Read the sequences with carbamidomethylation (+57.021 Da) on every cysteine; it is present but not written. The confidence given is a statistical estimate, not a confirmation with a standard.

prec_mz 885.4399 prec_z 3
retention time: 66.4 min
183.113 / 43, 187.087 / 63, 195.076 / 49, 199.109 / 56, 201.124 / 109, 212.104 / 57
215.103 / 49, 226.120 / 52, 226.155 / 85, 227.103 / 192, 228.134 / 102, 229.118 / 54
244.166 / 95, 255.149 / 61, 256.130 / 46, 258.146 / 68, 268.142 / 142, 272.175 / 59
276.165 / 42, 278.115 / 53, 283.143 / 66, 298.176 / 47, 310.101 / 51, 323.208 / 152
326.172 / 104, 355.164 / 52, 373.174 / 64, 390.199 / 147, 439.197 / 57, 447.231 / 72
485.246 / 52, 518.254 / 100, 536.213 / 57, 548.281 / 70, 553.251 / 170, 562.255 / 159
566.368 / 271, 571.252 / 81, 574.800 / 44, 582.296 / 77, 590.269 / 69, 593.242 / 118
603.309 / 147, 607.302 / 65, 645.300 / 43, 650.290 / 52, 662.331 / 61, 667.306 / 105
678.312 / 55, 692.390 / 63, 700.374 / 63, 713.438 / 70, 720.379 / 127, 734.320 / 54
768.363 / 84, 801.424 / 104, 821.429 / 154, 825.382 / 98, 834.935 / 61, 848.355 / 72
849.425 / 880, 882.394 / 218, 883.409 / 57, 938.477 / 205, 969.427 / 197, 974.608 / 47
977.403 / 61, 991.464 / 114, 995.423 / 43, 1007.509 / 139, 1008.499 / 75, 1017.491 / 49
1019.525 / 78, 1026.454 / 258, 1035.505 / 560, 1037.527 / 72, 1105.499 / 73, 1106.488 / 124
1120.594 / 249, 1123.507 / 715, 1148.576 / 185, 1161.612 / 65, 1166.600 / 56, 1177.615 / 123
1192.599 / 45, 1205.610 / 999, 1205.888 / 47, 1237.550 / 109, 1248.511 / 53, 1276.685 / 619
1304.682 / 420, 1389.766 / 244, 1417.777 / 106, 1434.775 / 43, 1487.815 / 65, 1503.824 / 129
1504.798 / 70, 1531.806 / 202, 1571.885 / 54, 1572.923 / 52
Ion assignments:
m/z 390.199: y3
m/z 667.306: y5
m/z 768.363: y6
m/z 825.382: y7
m/z 882.394: y8
m/z 969.427: y9
m/z 1026.454: y10
m/z 1123.507: y11
m/z 562.255: y11^2+
m/z 1237.550: y12
m/z 268.142: b2
m/z 607.302: b6
m/z 720.379: b7
m/z 849.425: b8
m/z 1035.505: b9
m/z 518.254: b9^2+
m/z 1148.576: b10
m/z 574.800: b10^2+
m/z 1205.610: b11
m/z 603.309: b11^2+
m/z 1304.682: b12
m/z 1417.777: b13
m/z 1531.806: b14
m/z 258.146: y2-H2O
m/z 373.174: y3-NH3
m/z 187.087: y3-NH3^2+
m/z 650.290: y5-NH3
m/z 1105.499: y11-H2O
m/z 1106.488: y11-NH3
m/z 590.269: b6-NH3
m/z 1017.491: b9-H2O
m/z 700.374: b13-H2O^2+
m/z 834.935: b16-NH3^2+
m/z 692.390: a7
m/z 821.429: a8
m/z 1007.509: a9
m/z 1120.594: a10
m/z 1177.615: a11
m/z 1276.685: a12
m/z 1389.766: a13
m/z 212.104: internal-NP
m/z 228.134: internal-IN
m/z 278.115: internal-NY
m/z 283.143: internal-PGQ
Call: [Gln->pyro-Glu]-QRPGQGLEWIGVINPGSGGTNYNEK (confidence 0.99)
Precursor mass error: +3.5 ppm

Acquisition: Protease for the digest: trypsin. Precursors were fragmented using HCD; instrument: Q Exactive.